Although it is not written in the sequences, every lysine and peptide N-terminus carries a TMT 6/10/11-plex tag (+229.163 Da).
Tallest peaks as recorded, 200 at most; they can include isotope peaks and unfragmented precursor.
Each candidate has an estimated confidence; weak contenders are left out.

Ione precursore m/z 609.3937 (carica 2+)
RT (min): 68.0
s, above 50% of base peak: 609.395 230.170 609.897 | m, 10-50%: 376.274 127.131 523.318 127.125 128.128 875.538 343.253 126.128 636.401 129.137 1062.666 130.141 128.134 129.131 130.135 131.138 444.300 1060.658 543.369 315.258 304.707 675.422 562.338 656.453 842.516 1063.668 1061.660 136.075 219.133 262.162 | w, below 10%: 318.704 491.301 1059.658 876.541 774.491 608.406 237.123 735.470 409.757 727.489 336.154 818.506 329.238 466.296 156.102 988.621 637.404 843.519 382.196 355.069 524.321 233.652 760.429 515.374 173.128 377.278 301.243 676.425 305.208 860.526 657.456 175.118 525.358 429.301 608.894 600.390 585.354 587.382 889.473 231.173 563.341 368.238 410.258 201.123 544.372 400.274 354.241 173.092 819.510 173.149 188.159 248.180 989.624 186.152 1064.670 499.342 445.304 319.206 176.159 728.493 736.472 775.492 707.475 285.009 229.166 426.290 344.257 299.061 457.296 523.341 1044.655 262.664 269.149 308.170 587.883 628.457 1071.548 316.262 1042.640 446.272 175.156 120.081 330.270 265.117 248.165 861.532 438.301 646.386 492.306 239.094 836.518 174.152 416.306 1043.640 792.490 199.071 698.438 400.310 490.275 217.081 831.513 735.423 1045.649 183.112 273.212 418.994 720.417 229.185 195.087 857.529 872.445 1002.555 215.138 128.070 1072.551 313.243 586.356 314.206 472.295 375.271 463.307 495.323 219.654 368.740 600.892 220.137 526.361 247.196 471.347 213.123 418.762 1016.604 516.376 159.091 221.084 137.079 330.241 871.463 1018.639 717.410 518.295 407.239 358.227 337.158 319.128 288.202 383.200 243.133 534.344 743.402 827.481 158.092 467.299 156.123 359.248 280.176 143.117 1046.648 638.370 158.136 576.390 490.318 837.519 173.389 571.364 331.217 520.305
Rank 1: ITVLADK
Certainty: 99%
Mods: only the fixed ones
Monoisotopic mass: 1216.7797 Da
Precursor error: -5.6 ppm
Share of listed intensity explained: 62%
Backbone bonds with an ion: 6 of 6
From protein: Muscle-specific protein 300 kDa (Msp300, M9MRD1)
Peak annotations:
ion	m/z
reporter ion	126.128
reporter ion	127.125
reporter ion	127.131
reporter ion	128.128
reporter ion	128.134
reporter ion	129.131
reporter ion	129.137
reporter ion	130.135
reporter ion	130.141
reporter ion	131.138
intact tag	230.170
intact tag iso1	231.173
int TVL	314.206
a1	315.258
a1 iso1	316.262
b1	343.253
b1 iso1	344.257
y1-NH3	359.248
y1	376.274
y1 iso1	377.278
a2	416.306
b2-H2O	426.290
b2	444.300
b2 iso1	445.304
y2	491.301
y2 iso1	492.306
a3	515.374
a3 iso1	516.376
b3-H2O	525.358
b3-H2O iso1	526.361
b3	543.369
b3 iso1	544.372
y3	562.338
y3 iso1	563.341
p-H2O^2+	600.390
p-H2O^2+ iso1	600.892
p^2+	609.395
p^2+ iso1	609.897
a4	628.457
b4	656.453
b4 iso1	657.456
y4	675.422
y4 iso1	676.425
b5	727.489
b5 iso1	728.493
y5	774.491
y5 iso1	775.492
b6	842.516
b6 iso1	843.519
y6-H2O	857.529
y6	875.538
y6 iso1	876.541

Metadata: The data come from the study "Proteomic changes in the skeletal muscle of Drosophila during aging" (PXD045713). Biological source: Drosophila melanogaster. Enzymatic digestion was performed using trypsin. Fragmentation was carried out by HCD, with Orbitrap Fusion as the instrument.